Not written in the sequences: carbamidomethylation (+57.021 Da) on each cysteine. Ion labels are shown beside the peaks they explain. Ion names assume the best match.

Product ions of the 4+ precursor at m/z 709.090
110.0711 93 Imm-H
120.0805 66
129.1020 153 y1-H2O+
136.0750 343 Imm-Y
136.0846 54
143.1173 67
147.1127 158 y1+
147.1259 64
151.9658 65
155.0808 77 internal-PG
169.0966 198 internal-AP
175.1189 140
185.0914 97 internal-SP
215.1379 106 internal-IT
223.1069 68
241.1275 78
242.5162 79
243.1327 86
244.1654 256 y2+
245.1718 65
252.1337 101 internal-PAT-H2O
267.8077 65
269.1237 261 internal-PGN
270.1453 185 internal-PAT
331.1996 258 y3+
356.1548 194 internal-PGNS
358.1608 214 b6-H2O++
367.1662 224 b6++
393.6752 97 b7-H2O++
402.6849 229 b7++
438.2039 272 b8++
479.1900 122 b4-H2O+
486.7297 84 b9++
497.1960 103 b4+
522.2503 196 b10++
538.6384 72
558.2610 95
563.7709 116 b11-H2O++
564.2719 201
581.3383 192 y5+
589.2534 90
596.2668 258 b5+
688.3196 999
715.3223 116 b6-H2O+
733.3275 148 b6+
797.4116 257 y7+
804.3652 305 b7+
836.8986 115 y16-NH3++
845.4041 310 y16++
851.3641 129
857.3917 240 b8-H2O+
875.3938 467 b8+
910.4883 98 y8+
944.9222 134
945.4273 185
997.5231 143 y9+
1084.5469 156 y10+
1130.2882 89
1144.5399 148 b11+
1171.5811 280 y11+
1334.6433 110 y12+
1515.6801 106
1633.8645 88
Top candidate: ETHEVHAAPATPGNSYSSSITDHLSPK
Reliability: 99%
Modifications: none; Calculated mass: 2832.3315 Da; Backbone bonds with an ion: 18 of 26; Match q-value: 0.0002; Order not fixed by the main ion series: E1-E4, P12-S15, T21-D22, H23-L24

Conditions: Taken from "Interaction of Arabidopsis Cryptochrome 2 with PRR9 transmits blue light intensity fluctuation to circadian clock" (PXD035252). In terms of species, the sample is from Arabidopsis thaliana. The study asks how blue light intensity reaches the Arabidopsis circadian clock, showing that CRY2 binds the clock protein PRR9 and limits its phosphorylation. Immunoprecipitation-mass spectrometry of PRR9-GFP from blue-light-exposed transgenic seedlings, in biological replicates, was used to map in vivo PRR9 phosphorylation sites. The sample: genotype: PRR9:PRR9-GFP transgenic; material: seedlings; treatment: blue light 40 µmol m-2 s-1; time: 5 h blue light from ZT0 (ZT5); medium: MS medium with 3% sucrose; extract: GFP-Trap immunoprecipitation of PRR9-GFP, on-bead trypsin digest. Enzyme: trypsin. Spectra from Orbitrap Fusion Lumos, fragmentation method HCD.